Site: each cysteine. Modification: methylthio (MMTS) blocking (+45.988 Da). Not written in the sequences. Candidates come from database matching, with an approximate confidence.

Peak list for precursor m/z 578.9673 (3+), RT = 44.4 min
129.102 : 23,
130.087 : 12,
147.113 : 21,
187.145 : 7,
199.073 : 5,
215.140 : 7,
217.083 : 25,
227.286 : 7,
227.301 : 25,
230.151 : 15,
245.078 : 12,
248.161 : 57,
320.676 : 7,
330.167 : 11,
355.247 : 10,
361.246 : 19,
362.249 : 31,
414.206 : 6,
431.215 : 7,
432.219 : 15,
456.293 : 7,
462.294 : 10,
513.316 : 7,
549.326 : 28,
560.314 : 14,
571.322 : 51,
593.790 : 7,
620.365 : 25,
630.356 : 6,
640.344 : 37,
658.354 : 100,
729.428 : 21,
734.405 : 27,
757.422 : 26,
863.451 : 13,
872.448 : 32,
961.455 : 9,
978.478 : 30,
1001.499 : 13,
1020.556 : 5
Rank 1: RVVTDSVDENASTITK
How sure: 99%
Modifications: none | Formula: C71H123N21O29 | Theoretical neutral mass: 1733.8796 Da | Precursor mass error: +0.3 ppm | Bond coverage: 13 of 15 | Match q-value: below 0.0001
Annotation: 147.113 [y1 +K]; 248.161 [y2 +T]; 361.246 [y3 +I]; 462.294 [y4 +T]; 549.326 [y5 +S]; 620.365 [y6 +A]; 734.405 [y7 +N]; 863.451 [y8 +E]; 978.478 [y9 +D]; 355.247 [b3 +RVV]; 456.293 [b4 +T]; 571.322 [b5 +D]; 658.354 [b6 +S]; 757.422 [b7 +V]; 872.448 [b8 +D]; 1001.499 [b9 +E]; 593.790 [b11^2 +NA]; 129.102 [y1-H2O]; 130.087 [y1-NH3]; 230.151 [y2-H2O]; 961.455 [y9-NH3]; 640.344 [b6-H2O]; 320.676 [b6-H2O^2]; 630.356 [a6]; 729.428 [a7]; 187.145 [TI-CO internal]; 199.073 [TD-H2O internal]; 215.140 [TI internal]; 217.083 [TD internal]; 245.078 [DE internal]

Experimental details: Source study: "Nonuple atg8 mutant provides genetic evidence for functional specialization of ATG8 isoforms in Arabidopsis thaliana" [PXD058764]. The material is from Arabidopsis thaliana. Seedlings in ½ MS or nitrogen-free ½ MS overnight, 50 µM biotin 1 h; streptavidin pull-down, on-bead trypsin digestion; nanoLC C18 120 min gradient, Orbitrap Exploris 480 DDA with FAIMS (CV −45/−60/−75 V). Sample conditions: strain: Col-0; material: seedlings, 7-day-old; extract: streptavidin pull-down of biotinylated proteins, on-bead trypsin digest. Proteins were cut into peptides with trypsin. Acquisition: HCD on Orbitrap Exploris 480.